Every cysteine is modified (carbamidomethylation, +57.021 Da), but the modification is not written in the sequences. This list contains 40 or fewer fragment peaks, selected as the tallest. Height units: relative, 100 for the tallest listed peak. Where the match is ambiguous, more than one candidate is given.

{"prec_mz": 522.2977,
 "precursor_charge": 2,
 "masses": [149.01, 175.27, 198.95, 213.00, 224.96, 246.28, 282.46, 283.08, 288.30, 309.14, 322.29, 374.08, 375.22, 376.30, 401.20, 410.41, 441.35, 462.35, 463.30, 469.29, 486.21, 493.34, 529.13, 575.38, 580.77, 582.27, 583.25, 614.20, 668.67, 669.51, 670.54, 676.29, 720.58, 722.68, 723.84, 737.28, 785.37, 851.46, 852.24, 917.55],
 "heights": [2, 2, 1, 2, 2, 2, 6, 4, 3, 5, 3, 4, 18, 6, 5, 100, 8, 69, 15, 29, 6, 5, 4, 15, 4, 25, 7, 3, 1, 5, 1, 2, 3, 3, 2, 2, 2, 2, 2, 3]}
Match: [-17.0265]-QLPFLSSLR - confident
Elemental formula: C49H78N12O13
Error: -0.3 ppm
Intensity explained: 81%
Backbone bonds with an ion: 7 of 8
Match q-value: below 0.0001
Protein: Spermatogenesis-associated protein 20 (Spata20, Q80YT5)
Protein's organism: Mus musculus
Neutral mass: 1042.581 Da
Fragment annotation:
175.27 → y1
288.30 → y2
375.22 → y3
462.35 → y4
575.38 → y5
410.41 → y7 2+
322.29 → b3
469.29 → b4
582.27 → b5
669.51 → b6
851.46 → b8-H2O
441.35 → a4
376.30 → y3 isotope
463.30 → y4 isotope
583.25 → b5 isotope
670.54 → b6 isotope

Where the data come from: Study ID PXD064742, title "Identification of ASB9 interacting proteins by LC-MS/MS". Material from Mus musculus was analysed. Sample conditions: material: testis lysate; treatment: immunoprecipitation with anti-ASB9 antibody; extract: ASB9 immunoprecipitate, in-gel digest. Proteins were cut into peptides with trypsin. Acquired on LTQ Orbitrap Velos. Expect fragment mass errors of up to 0.5 m/z.